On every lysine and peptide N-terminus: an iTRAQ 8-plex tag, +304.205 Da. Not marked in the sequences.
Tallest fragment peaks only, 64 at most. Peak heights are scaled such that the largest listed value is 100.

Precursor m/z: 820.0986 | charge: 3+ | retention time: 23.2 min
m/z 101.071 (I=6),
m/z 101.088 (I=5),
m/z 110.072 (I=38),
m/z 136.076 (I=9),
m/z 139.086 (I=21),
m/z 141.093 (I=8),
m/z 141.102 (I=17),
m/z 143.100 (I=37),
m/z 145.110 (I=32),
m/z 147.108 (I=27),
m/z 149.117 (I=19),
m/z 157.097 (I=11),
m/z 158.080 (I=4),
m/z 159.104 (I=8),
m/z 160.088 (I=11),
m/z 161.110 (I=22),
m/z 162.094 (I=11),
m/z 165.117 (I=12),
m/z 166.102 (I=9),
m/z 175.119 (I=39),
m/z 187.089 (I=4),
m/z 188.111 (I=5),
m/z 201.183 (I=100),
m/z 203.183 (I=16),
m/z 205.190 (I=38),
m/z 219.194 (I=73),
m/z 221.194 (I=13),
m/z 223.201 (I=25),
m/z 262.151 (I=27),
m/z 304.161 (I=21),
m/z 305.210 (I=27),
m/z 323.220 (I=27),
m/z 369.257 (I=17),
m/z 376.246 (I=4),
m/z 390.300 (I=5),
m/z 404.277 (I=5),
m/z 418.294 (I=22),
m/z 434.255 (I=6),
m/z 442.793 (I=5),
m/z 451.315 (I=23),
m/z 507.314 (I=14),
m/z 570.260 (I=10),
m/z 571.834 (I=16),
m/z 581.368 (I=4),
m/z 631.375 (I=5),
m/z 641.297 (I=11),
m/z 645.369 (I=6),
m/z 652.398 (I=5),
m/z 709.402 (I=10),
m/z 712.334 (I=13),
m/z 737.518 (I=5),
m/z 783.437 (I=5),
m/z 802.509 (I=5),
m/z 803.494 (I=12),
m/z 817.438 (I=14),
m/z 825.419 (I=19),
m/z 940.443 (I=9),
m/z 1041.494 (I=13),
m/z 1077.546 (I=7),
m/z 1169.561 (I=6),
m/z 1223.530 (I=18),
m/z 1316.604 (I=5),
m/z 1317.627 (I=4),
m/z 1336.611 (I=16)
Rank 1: KFEEFQTDLAAHEER (very strong)
Calculated monoisotopic mass: 2457.2750 Da | Share of listed intensity explained: 29% | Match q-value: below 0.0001 | Species: Acanthochromis polyacanthus | Observed mass: 2457.274 Da | Residues whose order the peaks leave open: H12-E13
Ion assignments:
101.071: imm(Q)
110.072: imm(H)
175.119: y1
304.161: y2
305.210: whole tag
369.257: b1(2+)
442.793: b2(2+)
507.314: b3(2+)
570.260: y4
571.834: b4(2+)
641.297: y5
645.369: b5(2+)
709.402: b6(2+)
712.334: y6
737.518: b1
817.438: b8(2+)
825.419: y7
940.443: y8
1041.494: y9
1169.561: y10
1316.604: y11

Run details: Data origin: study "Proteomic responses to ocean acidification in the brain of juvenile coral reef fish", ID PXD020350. The sample was sourced from Acanthochromis polyacanthus. The peptides result from digestion with trypsin. The spectra were recorded on Q Exactive HF.